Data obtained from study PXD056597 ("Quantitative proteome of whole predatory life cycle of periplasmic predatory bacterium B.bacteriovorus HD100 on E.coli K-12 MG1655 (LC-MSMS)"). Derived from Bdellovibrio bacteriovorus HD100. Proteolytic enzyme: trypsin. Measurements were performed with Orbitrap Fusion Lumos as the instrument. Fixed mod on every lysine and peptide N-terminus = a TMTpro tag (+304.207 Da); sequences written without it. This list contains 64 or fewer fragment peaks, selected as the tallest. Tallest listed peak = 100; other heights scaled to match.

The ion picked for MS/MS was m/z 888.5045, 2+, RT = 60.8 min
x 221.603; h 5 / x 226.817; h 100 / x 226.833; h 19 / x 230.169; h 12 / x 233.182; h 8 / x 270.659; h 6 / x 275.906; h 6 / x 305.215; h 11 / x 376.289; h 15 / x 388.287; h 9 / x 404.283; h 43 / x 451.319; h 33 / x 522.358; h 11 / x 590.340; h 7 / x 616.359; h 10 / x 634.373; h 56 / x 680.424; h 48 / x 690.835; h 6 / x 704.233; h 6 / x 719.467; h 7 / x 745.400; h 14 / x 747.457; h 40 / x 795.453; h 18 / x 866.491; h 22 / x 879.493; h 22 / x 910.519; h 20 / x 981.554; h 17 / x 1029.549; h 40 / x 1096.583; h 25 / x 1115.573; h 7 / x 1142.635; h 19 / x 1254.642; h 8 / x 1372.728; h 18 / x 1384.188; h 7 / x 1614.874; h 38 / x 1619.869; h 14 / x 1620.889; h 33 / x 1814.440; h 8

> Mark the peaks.
mz,ion
305.215,intact tag
376.289,a_1
404.283,b_1
451.319,y_1
522.358,y_2
616.359,b_3-H2O
634.373,b_3
680.424,y_4
747.457,b_4
795.453,y_5
866.491,y_6
879.493,p-H2O++
910.519,b_5
981.554,b_6
1029.549,y_7
1096.583,b_7
1142.635,y_8
1254.642,b_9
1372.728,y_10

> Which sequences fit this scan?
1. VTEIYADGTAK [0.99]

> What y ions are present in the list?
y1, y2, y4, y5, y6, y7, y8 and y10.

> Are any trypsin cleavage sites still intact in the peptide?
The peptide contains none.

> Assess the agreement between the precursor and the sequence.
From the calculated m/z, 888.5054, an error of -1.0 ppm follows.

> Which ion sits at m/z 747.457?
The peak at m/z 747.457 is assigned to b_4, which represents the first 4 residues (VTEI), charge 1+.